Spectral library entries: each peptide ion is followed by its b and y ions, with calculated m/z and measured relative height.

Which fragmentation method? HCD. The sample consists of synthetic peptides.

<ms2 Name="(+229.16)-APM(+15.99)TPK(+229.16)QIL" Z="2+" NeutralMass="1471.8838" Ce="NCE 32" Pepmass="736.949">
<ms2>
<pt mz="301.207" intensity="100" assignment="b1"/>
<pt mz="398.260" intensity="2" assignment="b2"/>
<pt mz="545.295" intensity="2" assignment="b3"/>
<pt mz="550.831" intensity="6" assignment="b6++"/>
<pt mz="586.849" intensity="24" assignment="y8++"/>
<pt mz="614.860" intensity="19" assignment="b7++"/>
<pt mz="646.343" intensity="5" assignment="b4"/>
<pt mz="671.402" intensity="24" assignment="b8++"/>
<pt mz="827.555" intensity="32" assignment="y5"/>
<pt mz="928.603" intensity="6" assignment="y6"/>
<pt mz="1172.691" intensity="22" assignment="y8"/>
</ms2>
</ms2>

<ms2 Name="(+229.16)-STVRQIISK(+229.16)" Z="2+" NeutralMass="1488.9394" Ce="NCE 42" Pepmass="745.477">
<ms2>
<pt mz="317.202" intensity="45" assignment="b1"/>
<pt mz="376.276" intensity="100" assignment="y1"/>
<pt mz="409.271" intensity="20" assignment="y5++"/>
<pt mz="418.250" intensity="61" assignment="b2"/>
<pt mz="463.308" intensity="90" assignment="y2"/>
<pt mz="517.318" intensity="46" assignment="b3"/>
<pt mz="536.856" intensity="22" assignment="y7++"/>
<pt mz="557.843" intensity="11" assignment="b8++"/>
<pt mz="576.392" intensity="67" assignment="y3"/>
<pt mz="673.419" intensity="69" assignment="b4"/>
<pt mz="689.476" intensity="44" assignment="y4"/>
<pt mz="817.534" intensity="41" assignment="y5"/>
<pt mz="914.562" intensity="16" assignment="b6"/>
<pt mz="1027.646" intensity="11" assignment="b7"/>
<pt mz="1114.678" intensity="21" assignment="b8"/>
</ms2>
</ms2>

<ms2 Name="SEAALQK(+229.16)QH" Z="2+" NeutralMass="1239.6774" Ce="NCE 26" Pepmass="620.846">
<ms2>
<pt mz="156.077" intensity="75" assignment="y1"/>
<pt mz="217.082" intensity="26" assignment="b2"/>
<pt mz="288.119" intensity="42" assignment="b3"/>
<pt mz="359.156" intensity="44" assignment="b4"/>
<pt mz="441.772" intensity="47" assignment="y5++"/>
<pt mz="472.240" intensity="24" assignment="b5"/>
<pt mz="477.290" intensity="86" assignment="y6++"/>
<pt mz="512.809" intensity="65" assignment="y7++"/>
<pt mz="641.393" intensity="61" assignment="y3"/>
<pt mz="769.452" intensity="79" assignment="y4"/>
<pt mz="957.557" intensity="69" assignment="b7"/>
<pt mz="1085.615" intensity="100" assignment="b8"/>
</ms2>
</ms2>

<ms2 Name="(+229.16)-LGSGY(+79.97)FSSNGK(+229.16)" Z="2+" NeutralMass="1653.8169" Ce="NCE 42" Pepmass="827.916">
<ms2>
<pt mz="343.254" intensity="100" assignment="b1"/>
<pt mz="376.276" intensity="65" assignment="y1"/>
<pt mz="400.276" intensity="59" assignment="b2"/>
<pt mz="433.297" intensity="78" assignment="y2"/>
<pt mz="487.308" intensity="39" assignment="b3"/>
<pt mz="544.329" intensity="46" assignment="b4"/>
<pt mz="547.340" intensity="39" assignment="y3"/>
<pt mz="634.372" intensity="36" assignment="y4"/>
<pt mz="721.404" intensity="37" assignment="y5"/>
<pt mz="787.359" intensity="31" assignment="b5"/>
<pt mz="868.473" intensity="31" assignment="y6"/>
<pt mz="934.427" intensity="17" assignment="b6"/>
<pt mz="1312.577" intensity="17" assignment="y10"/>
</ms2>
</ms2>

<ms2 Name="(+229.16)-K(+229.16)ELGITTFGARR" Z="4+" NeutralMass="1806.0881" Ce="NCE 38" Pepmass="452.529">
<ms2>
<pt mz="175.119" intensity="45" assignment="y1"/>
<pt mz="201.632" intensity="1" assignment="y3++"/>
<pt mz="230.143" intensity="4" assignment="y4++"/>
<pt mz="294.218" intensity="7" assignment="b1++"/>
<pt mz="303.677" intensity="11" assignment="y5++"/>
<pt mz="331.220" intensity="1" assignment="y2"/>
<pt mz="354.201" intensity="7" assignment="y6++"/>
<pt mz="358.739" intensity="31" assignment="b2++"/>
<pt mz="402.257" intensity="4" assignment="y3"/>
<pt mz="404.725" intensity="11" assignment="y7++"/>
<pt mz="415.281" intensity="16" assignment="b3++"/>
<pt mz="443.792" intensity="100" assignment="b4++"/>
<pt mz="459.279" intensity="16" assignment="y4"/>
<pt mz="461.267" intensity="2" assignment="y8++"/>
<pt mz="489.778" intensity="10" assignment="y9++"/>
<pt mz="500.334" intensity="37" assignment="b5++"/>
<pt mz="544.999" intensity="8" assignment="b11+++"/>
<pt mz="546.320" intensity="14" assignment="y10++"/>
<pt mz="550.858" intensity="20" assignment="b6++"/>
<pt mz="601.381" intensity="11" assignment="b7++"/>
<pt mz="606.347" intensity="9" assignment="y5"/>
<pt mz="610.841" intensity="4" assignment="y11++"/>
<pt mz="703.426" intensity="2" assignment="b9++"/>
<pt mz="707.395" intensity="6" assignment="y6"/>
<pt mz="808.442" intensity="5" assignment="y7"/>
<pt mz="886.576" intensity="3" assignment="b4"/>
<pt mz="978.548" intensity="2" assignment="y9"/>
<pt mz="999.660" intensity="1" assignment="b5"/>
</ms2>
</ms2>

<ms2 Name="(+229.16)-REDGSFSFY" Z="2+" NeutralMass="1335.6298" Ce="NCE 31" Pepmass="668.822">
<ms2>
<pt mz="182.081" intensity="36" assignment="y1"/>
<pt mz="329.150" intensity="27" assignment="y2"/>
<pt mz="344.185" intensity="5" assignment="b4++"/>
<pt mz="386.271" intensity="4" assignment="b1"/>
<pt mz="387.701" intensity="13" assignment="b5++"/>
<pt mz="461.235" intensity="27" assignment="b6++"/>
<pt mz="504.751" intensity="100" assignment="b7++"/>
<pt mz="578.285" intensity="55" assignment="b8++"/>
<pt mz="630.341" intensity="28" assignment="b3"/>
<pt mz="774.394" intensity="5" assignment="b5"/>
<pt mz="921.463" intensity="22" assignment="b6"/>
<pt mz="1008.495" intensity="53" assignment="b7"/>
<pt mz="1155.563" intensity="14" assignment="b8"/>
</ms2>
</ms2>

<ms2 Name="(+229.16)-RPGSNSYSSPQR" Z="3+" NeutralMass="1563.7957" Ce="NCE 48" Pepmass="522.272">
<ms2>
<pt mz="175.119" intensity="100" assignment="y1"/>
<pt mz="193.639" intensity="5" assignment="b1++"/>
<pt mz="200.619" intensity="7" assignment="y3++"/>
<pt mz="303.178" intensity="5" assignment="y2"/>
<pt mz="371.214" intensity="11" assignment="b5++"/>
<pt mz="386.271" intensity="12" assignment="b1"/>
<pt mz="400.230" intensity="32" assignment="y3"/>
<pt mz="414.730" intensity="22" assignment="b6++"/>
<pt mz="487.262" intensity="20" assignment="y4"/>
<pt mz="496.262" intensity="22" assignment="b7++"/>
<pt mz="539.778" intensity="24" assignment="b8++"/>
<pt mz="574.294" intensity="59" assignment="y5"/>
<pt mz="583.294" intensity="12" assignment="b9++"/>
<pt mz="737.358" intensity="11" assignment="y6"/>
<pt mz="824.390" intensity="8" assignment="y7"/>
<pt mz="828.453" intensity="6" assignment="b6"/>
<pt mz="1179.539" intensity="8" assignment="y11"/>
</ms2>
</ms2>

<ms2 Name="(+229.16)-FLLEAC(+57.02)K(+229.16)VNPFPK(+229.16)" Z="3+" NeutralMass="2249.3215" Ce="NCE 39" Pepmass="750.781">
<ms2>
<pt mz="237.168" intensity="1" assignment="y2++"/>
<pt mz="376.276" intensity="10" assignment="y1"/>
<pt mz="377.239" intensity="28" assignment="b1"/>
<pt mz="473.328" intensity="100" assignment="y2"/>
<pt mz="490.323" intensity="21" assignment="b2"/>
<pt mz="603.407" intensity="14" assignment="b3"/>
<pt mz="620.397" intensity="8" assignment="y3"/>
<pt mz="644.413" intensity="4" assignment="y7++"/>
<pt mz="660.891" intensity="29" assignment="b7++"/>
<pt mz="710.425" intensity="20" assignment="b8++"/>
<pt mz="717.450" intensity="40" assignment="y4"/>
<pt mz="724.428" intensity="5" assignment="y8++"/>
<pt mz="732.449" intensity="15" assignment="b4"/>
<pt mz="759.947" intensity="10" assignment="y9++"/>
<pt mz="767.447" intensity="47" assignment="b9++"/>
<pt mz="803.486" intensity="8" assignment="b5"/>
<pt mz="815.973" intensity="5" assignment="b10++"/>
<pt mz="824.468" intensity="5" assignment="y10++"/>
<pt mz="831.493" intensity="15" assignment="y5"/>
<pt mz="881.010" intensity="5" assignment="y11++"/>
<pt mz="889.507" intensity="9" assignment="b11++"/>
<pt mz="930.561" intensity="5" assignment="y6"/>
<pt mz="937.552" intensity="6" assignment="y12++"/>
<pt mz="963.517" intensity="4" assignment="b6"/>
<pt mz="1320.775" intensity="1" assignment="b7"/>
<pt mz="1419.843" intensity="1" assignment="b8"/>
</ms2>
</ms2>